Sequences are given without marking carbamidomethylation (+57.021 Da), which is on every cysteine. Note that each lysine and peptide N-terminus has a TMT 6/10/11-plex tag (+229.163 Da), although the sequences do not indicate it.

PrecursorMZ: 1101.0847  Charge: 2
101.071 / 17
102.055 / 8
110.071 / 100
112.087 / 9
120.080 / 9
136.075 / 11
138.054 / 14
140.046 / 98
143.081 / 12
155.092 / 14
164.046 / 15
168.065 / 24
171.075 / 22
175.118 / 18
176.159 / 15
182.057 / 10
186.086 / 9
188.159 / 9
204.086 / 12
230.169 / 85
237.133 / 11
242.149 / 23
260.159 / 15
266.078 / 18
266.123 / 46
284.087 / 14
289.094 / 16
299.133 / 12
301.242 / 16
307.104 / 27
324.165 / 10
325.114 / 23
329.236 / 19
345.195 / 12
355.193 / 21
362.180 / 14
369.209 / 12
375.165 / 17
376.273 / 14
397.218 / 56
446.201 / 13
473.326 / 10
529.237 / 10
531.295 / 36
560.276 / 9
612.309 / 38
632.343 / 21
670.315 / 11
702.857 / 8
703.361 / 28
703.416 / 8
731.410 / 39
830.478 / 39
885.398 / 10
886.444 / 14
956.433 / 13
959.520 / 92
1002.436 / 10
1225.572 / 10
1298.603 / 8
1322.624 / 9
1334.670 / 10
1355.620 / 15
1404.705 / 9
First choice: VSDTVVEPYNATLSVHQL
Conf.: 99%
Modified residues: only the fixed ones; Chemical formula: C95[13C]4H158N23[15N]O32; Calculated monoisotopic mass: 2200.1579 Da; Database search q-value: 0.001; Specificity: one end was not made by the enzyme
Explained peaks: 101.07 is imm. Q | 102.06 is imm. E | 110.07 is imm. H | 136.08 is imm. Y | 230.17 is whole tag | 242.15 is y2-H2O | 260.16 is y2 | 301.24 is a1 | 324.17 is int. SVH | 329.24 is b1 | 375.17 is int. PYN | 397.22 is y3 | 446.20 is int. PYNA | 531.30 is b3 | 632.34 is b4 | 703.42 is a5 | 731.41 is b5 | 830.48 is b6 | 959.52 is b7 | 1404.71 is b11

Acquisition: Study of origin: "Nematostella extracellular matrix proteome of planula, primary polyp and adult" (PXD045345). The sample was taken from Nematostella vectensis. Sample details: material: decellularized mesoglea (extracellular matrix). Peptides were generated by digestion with trypsin. The experiment used Q Exactive as its mass spectrometer.